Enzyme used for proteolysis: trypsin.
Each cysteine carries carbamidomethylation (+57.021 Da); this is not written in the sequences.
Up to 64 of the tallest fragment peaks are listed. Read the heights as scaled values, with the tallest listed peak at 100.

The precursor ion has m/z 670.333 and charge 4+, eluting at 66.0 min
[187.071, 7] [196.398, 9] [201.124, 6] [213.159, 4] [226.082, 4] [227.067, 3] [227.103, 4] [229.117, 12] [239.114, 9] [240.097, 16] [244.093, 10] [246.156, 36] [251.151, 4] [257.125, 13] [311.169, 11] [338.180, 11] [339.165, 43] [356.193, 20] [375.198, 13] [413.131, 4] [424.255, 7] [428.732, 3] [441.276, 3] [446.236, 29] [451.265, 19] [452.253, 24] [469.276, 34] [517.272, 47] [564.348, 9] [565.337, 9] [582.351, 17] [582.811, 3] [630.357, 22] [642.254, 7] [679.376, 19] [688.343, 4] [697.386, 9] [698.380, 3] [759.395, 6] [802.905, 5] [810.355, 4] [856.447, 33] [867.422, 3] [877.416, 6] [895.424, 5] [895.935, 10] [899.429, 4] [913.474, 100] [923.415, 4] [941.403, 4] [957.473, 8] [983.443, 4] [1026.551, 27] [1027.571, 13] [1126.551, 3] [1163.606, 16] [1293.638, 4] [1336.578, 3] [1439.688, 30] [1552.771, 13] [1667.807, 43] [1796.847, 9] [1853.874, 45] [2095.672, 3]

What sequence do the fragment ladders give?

Precursor m/z 670.333 at 4+ works out to 2677.303 Da neutral mass.

Beginning at water plus a proton (19.018), read the y ions from the C-terminus:
y2 246.156: +227.138 = a gap that may be A + R, or L/I + N, or Q + V (this step gives no order)
y3 375.198: +129.042 = E
y4 446.236: +71.038 = A
y5 517.272: +71.036 = A
y6 630.357: +113.085 = L/I
y7 759.395: +129.038 = E
y8 856.447: +97.052 = P
y9 913.474: +57.027 = G
y10 1026.551: +113.077 = L/I
y11 1163.606: +137.055 = H
y13 1439.688: +276.082 = a gap that may be E + M(+15.99) (this step gives no order)
y14 1552.771: +113.083 = L/I
y15 1667.807: +115.036 = D
y16 1796.847: +129.040 = E
y17 1853.874: +57.027 = G
Delta (MH+ - last y): 824.44 = an unread stretch

b series, N-terminal residue first, counted from a proton (1.007):
b2 257.125: +256.118 = perhaps Q + Q
b3 356.193: +99.068 = V
b4 469.276: +113.083 = L/I
b6 697.386: +228.110 = a gap that may be D + L/I, or E + V, or M + P (this step gives no order)
b? 1126.551: +429.165 = an unread stretch

Between the cleavages of b 697.386 and y 1853.874, by the precursor mass: 128.06 = Q

Sequence with mass gaps: <256.118>VL<228.110>QGEDL<276.082>HLGPELAAE<227.138>. Each L may be isoleucine.

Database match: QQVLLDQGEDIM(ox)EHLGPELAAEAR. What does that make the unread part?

256.118: QQ, 256.117 by calculation
228.110: LD, 228.111 by calculation
276.082: M(ox)E, 276.078 by calculation
227.138: AR, 227.138 by calculation
Calculated mass 2677.302 Da; observed 2677.303 Da.

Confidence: high, 99%
Peak identities:
int GE	187.071
int LD-CO	201.124
int VL	213.159
int PE	227.103
int LD	229.117
b2-H2O	239.114
b2-NH3	240.097
int DQ	244.093
y2	246.156
int HL	251.151
b2	257.125
b3-H2O	338.180
b3-NH3	339.165
b3	356.193
y3	375.198
y8²⁺	428.732
y4	446.236
b4-H2O	451.265
b4-NH3	452.253
b4	469.276
y5	517.272
b5-H2O	564.348
b5-NH3	565.337
y6	630.357
b6-H2O	679.376
b6	697.386
y7	759.395
y8	856.447
y9	913.474
y10	1026.551
b10	1126.551
y11	1163.606
y13	1439.688
y14	1552.771
y15	1667.807
y16	1796.847
y17	1853.874